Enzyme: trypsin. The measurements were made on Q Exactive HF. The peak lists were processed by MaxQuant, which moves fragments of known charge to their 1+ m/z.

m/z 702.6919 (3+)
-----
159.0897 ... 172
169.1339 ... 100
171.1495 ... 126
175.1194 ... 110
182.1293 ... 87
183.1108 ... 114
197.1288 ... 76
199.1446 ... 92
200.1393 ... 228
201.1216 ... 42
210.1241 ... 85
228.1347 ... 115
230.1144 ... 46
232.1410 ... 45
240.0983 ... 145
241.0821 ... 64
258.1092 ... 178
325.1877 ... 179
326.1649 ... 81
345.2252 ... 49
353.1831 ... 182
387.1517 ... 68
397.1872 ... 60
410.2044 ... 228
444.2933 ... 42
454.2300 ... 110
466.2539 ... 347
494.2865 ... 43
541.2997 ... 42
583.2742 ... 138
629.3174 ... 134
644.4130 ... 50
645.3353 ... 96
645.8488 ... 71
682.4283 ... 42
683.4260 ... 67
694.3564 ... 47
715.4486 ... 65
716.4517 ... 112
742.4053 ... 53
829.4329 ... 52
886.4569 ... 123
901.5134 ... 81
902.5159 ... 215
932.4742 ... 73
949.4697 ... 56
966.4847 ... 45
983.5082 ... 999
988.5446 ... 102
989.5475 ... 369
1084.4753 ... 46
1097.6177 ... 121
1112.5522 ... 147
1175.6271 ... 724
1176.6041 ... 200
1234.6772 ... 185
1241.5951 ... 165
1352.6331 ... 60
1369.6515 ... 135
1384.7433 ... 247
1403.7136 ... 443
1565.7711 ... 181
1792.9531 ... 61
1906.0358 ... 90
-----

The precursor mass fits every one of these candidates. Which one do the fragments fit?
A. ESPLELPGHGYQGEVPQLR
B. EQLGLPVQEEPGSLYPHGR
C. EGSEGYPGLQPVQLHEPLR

Candidate B, EQLGLPVQEEPGSLYPHGR. Matched b and y fragment ions: 3 for A, 15 for B and 2 for C.

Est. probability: 99%
Ions assigned: y9 at 983.5082; y4 at 466.2539; b4-H2O at 410.2044; b3-H2O at 353.1831; y14 at 1565.7711; PVQ internal at 325.1877; b2 at 258.1092; y11 at 1241.5951; y10 at 1112.5522; b2-H2O at 240.0983; PVQEE internal at 583.2742; y12 at 1369.6515; y5 at 629.3174; y8 at 886.4569; y1 at 175.1194; PVQE internal at 454.2300; QEE internal at 387.1517; b2-NH3 at 241.0821; y12-NH3 at 1352.6331; y6 at 742.4053; y7 at 829.4329; a2 at 230.1144; b18^2 at 966.4847; y2 at 232.1410; b5 at 541.2997